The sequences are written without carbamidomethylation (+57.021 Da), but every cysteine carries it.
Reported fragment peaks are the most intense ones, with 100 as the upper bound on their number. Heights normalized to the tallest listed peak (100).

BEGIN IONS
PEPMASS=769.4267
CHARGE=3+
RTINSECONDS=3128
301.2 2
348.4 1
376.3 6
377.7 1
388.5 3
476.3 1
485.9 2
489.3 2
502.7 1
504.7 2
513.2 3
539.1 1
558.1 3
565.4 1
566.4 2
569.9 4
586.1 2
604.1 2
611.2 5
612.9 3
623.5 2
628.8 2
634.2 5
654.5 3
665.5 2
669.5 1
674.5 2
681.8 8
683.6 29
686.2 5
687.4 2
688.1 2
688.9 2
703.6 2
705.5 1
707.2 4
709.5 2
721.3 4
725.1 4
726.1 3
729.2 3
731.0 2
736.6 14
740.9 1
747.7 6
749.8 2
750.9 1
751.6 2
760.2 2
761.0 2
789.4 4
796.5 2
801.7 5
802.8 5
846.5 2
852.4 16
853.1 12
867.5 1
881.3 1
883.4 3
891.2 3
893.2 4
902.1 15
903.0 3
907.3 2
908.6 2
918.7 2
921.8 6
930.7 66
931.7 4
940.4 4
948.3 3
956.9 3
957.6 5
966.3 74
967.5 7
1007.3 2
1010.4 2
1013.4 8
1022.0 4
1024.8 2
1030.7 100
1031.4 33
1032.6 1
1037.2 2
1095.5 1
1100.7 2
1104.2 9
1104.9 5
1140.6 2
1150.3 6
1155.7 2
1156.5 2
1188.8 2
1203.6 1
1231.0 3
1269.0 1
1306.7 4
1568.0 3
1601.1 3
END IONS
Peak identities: y12^2+ at 623.5, y16^2+ at 852.4, y17^2+ +V at 902.1, y18^2+ +G at 930.7, y19^2+ +A at 966.3, y20^2+ +E at 1030.7, y21^2+ +F at 1104.2, y21^3+ at 736.6, b3 +VFE at 376.3
Proposed peptide: VFEAGVTVEEVAKSISNSLAKK - 0.99
Theoretical neutral mass: 2305.2529 Da
Precursor error: +2.3 ppm
Explained intensity: 48%
Bonds covered: 7 of 21
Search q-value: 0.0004
Organism: Trichococcus patagoniensis
Measured neutral mass: 2305.258 Da
Order not shown by the fragments: T7-E10, V11-K22

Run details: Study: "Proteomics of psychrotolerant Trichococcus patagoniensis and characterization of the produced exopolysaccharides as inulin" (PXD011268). Species sampled: Trichococcus patagoniensis. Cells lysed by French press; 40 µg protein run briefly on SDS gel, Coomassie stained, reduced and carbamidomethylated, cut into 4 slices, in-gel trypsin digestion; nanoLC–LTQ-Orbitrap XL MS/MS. Digestion of the proteins employed trypsin. Fragmentation = CID. Expect fragment mass errors of up to 0.5 m/z.